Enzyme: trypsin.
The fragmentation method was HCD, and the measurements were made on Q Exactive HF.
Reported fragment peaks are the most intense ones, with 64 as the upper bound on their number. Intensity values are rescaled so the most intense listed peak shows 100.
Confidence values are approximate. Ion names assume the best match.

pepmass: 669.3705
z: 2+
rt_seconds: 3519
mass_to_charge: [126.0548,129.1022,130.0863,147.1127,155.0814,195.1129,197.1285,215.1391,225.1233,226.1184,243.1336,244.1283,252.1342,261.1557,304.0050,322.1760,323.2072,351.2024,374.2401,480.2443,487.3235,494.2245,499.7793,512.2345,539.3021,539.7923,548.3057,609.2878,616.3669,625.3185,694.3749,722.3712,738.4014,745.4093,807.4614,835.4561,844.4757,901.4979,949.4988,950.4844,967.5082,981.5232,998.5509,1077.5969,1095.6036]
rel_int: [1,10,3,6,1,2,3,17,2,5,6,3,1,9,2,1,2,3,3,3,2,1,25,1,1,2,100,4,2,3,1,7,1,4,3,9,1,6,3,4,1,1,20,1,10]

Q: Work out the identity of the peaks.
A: 147.1127 [y1+] | 261.1557 [y2+] | 374.2401 [y3+] | 487.3235 [y4+] | 616.3669 [y5+] | 745.4093 [y6+] | 844.4757 [y7+] | 901.4979 [y8+] | 998.5509 [y9+] | 499.7793 [y9++] | 1095.6036 [y10+] | 548.3057 [y10++] | 243.1336 [b2+] | 722.3712 [b7+] | 129.1022 [y1-H2O+] | 130.0863 [y1-NH3+] | 244.1283 [y2-NH3+] | 981.5232 [y9-NH3+] | 539.3021 [y10-H2O++] | 539.7923 [y10-NH3++] | 225.1233 [b2-H2O+] | 322.1760 [b3-H2O+] | 215.1391 [a2+] | 694.3749 [a7+] | 155.0814 [internal PG] | 195.1129 [internal PP] | 252.1342 [internal PPG] | 351.2024 [internal PPGV] | 480.2443 [internal PPGVE] | 512.2345 [internal PGVEE] | 609.2878 [internal PPGVEE] | 625.3185 [internal PGVEEL]

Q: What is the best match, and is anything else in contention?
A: ELPPGVEELLNK
Assignment confidence: 99%

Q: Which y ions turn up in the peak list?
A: y1, y2, y3, y4, y5, y6, y7, y8, y9 and y10.

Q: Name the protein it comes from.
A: Major vault protein (MVP, Q14764), residues 418 to 429.